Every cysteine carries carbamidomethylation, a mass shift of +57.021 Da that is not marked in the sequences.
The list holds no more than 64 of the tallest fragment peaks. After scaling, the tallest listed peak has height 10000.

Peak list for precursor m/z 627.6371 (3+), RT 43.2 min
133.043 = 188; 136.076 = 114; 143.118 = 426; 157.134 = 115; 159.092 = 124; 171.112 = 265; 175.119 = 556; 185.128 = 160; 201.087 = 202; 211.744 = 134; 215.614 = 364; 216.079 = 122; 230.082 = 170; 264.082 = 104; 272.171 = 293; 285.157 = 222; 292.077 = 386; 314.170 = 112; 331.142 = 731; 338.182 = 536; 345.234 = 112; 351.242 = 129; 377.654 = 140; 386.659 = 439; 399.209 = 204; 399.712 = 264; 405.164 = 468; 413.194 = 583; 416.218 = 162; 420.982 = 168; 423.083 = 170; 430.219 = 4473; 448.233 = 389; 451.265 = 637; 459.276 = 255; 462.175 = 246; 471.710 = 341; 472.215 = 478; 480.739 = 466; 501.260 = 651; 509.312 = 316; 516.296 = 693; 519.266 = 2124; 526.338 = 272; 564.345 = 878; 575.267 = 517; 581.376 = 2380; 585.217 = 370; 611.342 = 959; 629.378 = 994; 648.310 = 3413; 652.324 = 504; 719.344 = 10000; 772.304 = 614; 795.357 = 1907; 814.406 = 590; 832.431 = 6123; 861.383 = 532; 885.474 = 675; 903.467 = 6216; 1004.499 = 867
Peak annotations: y6 (719.344), y8 (903.467), y7 (832.431), y3-H2O (430.219), y5 (648.310), y4 (519.266), b3 (331.142), y1 (175.119), b5 (575.267), int(CML) (405.164), a2 (143.118), y3 (448.233), int(CM) (292.077), b2 (171.112), int(AE) (201.087), Imm-C(cam) (133.043), int(AI) (185.128), Imm-W (159.092), int(AI-CO) (157.134), int(IAE) (314.170), int(CM-CO) (264.082)
Leading candidate: AVCMLSNTTAIAEAW[+15.9949]AR
Est. probability: 0.75
Observed mass: 1879.889 Da

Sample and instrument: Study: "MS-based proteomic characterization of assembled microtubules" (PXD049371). Biological source: Bos taurus. Recorded for this sample: material: assembled microtubules from brain tubulin; treatment: assembly with GDP-tubulin. Enzymatic digestion was performed using trypsin. What were the spectra measured on? Q Exactive HF.